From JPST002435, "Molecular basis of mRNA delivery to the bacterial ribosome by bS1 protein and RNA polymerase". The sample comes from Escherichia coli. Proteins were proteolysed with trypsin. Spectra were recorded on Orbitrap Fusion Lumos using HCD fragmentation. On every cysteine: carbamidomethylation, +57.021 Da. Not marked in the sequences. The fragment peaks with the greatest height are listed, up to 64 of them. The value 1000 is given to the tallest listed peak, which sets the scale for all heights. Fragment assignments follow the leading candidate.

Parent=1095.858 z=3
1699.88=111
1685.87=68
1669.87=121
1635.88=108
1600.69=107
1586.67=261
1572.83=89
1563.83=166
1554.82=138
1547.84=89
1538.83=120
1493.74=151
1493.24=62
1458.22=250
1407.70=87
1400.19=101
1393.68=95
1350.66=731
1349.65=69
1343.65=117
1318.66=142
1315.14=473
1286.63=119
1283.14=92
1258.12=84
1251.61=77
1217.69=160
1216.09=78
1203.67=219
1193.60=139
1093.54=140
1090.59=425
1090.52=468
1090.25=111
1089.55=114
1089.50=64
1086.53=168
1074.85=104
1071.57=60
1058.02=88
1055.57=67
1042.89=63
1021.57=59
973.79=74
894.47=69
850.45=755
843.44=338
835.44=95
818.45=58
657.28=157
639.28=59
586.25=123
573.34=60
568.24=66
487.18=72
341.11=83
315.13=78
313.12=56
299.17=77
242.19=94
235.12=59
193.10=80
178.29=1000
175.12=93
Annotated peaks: nothing assigned
Proposed peptide: none found